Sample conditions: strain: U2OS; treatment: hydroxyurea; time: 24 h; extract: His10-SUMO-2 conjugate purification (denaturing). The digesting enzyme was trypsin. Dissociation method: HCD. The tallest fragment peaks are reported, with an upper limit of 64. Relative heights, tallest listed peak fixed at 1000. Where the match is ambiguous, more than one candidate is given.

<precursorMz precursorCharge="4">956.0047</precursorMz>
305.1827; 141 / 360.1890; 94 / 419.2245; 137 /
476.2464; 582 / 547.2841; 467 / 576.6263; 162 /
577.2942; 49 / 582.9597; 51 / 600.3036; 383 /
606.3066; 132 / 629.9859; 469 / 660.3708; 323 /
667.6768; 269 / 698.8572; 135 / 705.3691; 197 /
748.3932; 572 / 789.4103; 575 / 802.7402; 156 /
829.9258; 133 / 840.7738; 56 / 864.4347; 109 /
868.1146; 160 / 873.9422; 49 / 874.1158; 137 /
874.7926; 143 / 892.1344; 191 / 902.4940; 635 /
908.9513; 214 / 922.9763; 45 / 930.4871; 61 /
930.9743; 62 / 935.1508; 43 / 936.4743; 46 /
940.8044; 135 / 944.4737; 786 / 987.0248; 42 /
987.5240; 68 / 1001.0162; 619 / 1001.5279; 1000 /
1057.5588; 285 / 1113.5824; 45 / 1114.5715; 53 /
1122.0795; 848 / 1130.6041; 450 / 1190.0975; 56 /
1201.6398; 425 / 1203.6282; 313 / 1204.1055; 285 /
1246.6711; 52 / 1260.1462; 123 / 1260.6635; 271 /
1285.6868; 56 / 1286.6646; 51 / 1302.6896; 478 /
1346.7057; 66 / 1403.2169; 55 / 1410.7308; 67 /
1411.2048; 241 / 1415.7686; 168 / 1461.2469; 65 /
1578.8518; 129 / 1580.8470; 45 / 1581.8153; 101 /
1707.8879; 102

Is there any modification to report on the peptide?
The answer is yes: carbamylation on the N-terminus.

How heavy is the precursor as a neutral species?
A neutral mass of 3819.990 Da follows from (m/z − 1.00728) × 4.

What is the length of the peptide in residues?
37 residues.

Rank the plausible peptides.
  (carb)-SRTTSHGRVGATAAVYSAAILEYLTAEVLELAGNASK: 99%

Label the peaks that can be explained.
b22++ (1122.0795), b19++ (944.4737), y9 (902.4940), b20++ (1001.0162), y5 (476.2464), y8 (789.4103), b15++ (748.3932), y13 (1302.6896), b19+++ (629.9859), y6 (547.2841), y11 (1130.6041), y12 (1201.6398), y7 (660.3708), b23++ (1203.6282), b21++ (1057.5588), b20+++ (667.6768), b18++ (908.9513), b21+++ (705.3691), y14 (1415.7686), b23+++ (802.7402), y3 (305.1827), y4 (419.2245), b25+++ (874.1158), b14++ (698.8572), b27+++ (940.8044), b16++ (829.9258), b18+++ (606.3066), y15 (1578.8518), b24++ (1260.1462), b17-H2O++ (864.4347), y16 (1707.8879), b27++ (1410.7308), b11++ (577.2942), y11-NH3 (1113.5824)

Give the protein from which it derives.
Histone H2A.Z (H2AZ1, P0C0S5), residues 39 to 75.